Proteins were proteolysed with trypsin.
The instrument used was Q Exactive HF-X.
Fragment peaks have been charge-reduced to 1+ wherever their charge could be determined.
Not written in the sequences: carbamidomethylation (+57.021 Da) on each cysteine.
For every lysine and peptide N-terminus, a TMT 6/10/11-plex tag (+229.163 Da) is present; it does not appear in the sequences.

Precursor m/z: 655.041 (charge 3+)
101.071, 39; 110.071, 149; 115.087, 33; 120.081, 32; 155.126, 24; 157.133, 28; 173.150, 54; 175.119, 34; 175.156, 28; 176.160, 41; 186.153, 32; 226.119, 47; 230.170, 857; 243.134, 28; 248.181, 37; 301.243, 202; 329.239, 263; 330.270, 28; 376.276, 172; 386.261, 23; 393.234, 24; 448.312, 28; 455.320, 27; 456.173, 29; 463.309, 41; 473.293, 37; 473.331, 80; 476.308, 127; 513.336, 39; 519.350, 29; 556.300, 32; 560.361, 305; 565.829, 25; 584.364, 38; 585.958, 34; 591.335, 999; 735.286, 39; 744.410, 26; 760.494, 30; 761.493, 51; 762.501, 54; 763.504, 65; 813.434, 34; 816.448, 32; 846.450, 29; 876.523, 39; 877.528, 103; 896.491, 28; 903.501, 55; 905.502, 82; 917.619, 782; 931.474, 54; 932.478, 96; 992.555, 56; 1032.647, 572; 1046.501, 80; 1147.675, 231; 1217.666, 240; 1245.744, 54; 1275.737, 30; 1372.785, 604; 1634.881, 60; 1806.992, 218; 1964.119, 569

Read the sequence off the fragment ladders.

A precursor at m/z 655.041 with charge 3+ means a neutral mass of 1962.101 Da.

y ions read from the C-terminal end; the starting point is water plus a proton (19.018):
y1 376.276: +357.258 = K(+229.16)
y2 463.309: +87.033 = S
y3 560.361: +97.052 = P
y4 917.619: +357.258 = K(+229.16)
y5 1032.647: +115.028 = D
y6 1147.675: +115.028 = possibly D
y7 1275.737: +128.062 = Q
y8 1372.785: +97.048 = P
y10 1634.881: +262.096 = a mass that would fit D + F, or M + M
Spacing between the final y ion and MH+: 328.23 = V with the terminal +229.16

b series, reading in from the N-terminus, initial value a proton (1.007):
b1 329.239: +328.232 = V with the terminal +229.16
b2 476.308: +147.069 = F
b3 591.335: +115.027 = D
b5 816.448: +225.113 = a mass that would fit P + Q
b6 931.474: +115.026 = possibly D
b7 1046.501: +115.027 = D

What the steps support is VFDPQ[115.026 Da]DKPSK; they leave the rest open.

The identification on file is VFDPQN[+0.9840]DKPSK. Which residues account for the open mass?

N[+0.9840] weighs 115.027, for the gap of 115.026.
Its calculated mass is 1962.103 Da, and the precursor gives 1962.101.

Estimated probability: 99%
Peak identities: 591.34 -> b3, 230.17 -> whole tag, 917.62 -> y4, 1372.79 -> y8, 1032.65 -> y5, 560.36 -> y3, 329.24 -> b1, 1147.68 -> y6, 301.24 -> a1, 376.28 -> y1, 476.31 -> b2, 1046.50 -> b7, 1634.88 -> y10, 931.47 -> b6, 226.12 -> PQ internal, 463.31 -> y2, 101.07 -> imm. Q, 473.29 -> DK internal, 813.43 -> PQN[+0.9840]DK internal, 120.08 -> imm. F, 816.45 -> b5, 1275.74 -> y7, 456.17 -> DPQN[+0.9840] internal, 448.31 -> a2, 455.32 -> KP internal, 744.41 -> y9²⁺, 565.83 -> y6-NH3²⁺